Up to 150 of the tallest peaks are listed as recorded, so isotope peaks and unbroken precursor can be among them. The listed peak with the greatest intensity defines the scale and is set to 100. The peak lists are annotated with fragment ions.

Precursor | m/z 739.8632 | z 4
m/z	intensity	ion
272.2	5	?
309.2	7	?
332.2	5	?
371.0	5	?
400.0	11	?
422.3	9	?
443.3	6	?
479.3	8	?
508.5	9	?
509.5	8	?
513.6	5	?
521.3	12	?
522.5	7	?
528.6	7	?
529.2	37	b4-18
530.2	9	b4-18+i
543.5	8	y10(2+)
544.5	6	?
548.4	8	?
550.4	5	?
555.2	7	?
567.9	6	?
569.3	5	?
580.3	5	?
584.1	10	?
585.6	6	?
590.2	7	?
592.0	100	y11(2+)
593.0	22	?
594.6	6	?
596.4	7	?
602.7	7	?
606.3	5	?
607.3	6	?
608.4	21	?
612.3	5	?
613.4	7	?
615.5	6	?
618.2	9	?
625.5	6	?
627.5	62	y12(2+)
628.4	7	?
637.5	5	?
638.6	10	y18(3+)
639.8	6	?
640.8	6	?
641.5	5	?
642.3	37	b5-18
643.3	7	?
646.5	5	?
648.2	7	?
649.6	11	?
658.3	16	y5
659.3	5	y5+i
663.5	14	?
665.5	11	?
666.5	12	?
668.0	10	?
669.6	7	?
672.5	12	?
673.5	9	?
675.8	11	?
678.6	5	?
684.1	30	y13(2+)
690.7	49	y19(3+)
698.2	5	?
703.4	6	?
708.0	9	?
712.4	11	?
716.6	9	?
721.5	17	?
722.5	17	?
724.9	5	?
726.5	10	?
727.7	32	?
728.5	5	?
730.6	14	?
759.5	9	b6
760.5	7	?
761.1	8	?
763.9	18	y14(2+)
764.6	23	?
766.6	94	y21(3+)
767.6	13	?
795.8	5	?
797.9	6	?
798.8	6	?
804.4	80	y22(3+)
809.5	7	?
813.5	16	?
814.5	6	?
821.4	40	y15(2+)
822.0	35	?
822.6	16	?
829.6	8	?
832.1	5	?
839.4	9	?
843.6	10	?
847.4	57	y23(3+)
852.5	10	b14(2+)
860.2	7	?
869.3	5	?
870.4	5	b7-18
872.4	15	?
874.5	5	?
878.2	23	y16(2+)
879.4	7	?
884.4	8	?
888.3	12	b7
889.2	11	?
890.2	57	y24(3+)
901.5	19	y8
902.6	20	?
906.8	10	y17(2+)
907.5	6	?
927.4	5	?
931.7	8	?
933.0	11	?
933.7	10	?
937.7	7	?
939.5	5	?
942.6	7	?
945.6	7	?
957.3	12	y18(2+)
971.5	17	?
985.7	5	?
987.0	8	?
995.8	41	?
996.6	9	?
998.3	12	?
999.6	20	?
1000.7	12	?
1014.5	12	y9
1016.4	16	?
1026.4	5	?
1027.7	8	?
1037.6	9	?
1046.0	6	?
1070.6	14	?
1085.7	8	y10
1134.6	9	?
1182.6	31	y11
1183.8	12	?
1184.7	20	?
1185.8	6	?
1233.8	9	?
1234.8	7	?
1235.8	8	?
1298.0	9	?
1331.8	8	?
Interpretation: EC(cam)QELVERTGIDC(cam)LAPALGSVH(cam)GPYK
Posterior probability: 0.40
Also possible: EC(cam)QELVERTGIDC(cam)LAPALGSVHGPYK(cam) (confidence 0.15)
Observed mass: 2955.424 Da

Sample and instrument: The material is from Bacillus subtilis subsp. subtilis str. 168. Conditions of this sample: strain: 168 trp+; material: cells (intracellular proteins); extract: Lys-C digest; method: LTQ Orbitrap Elite, CID. How were the ions fragmented? By CID. Expect fragment mass errors of up to 0.5 m/z.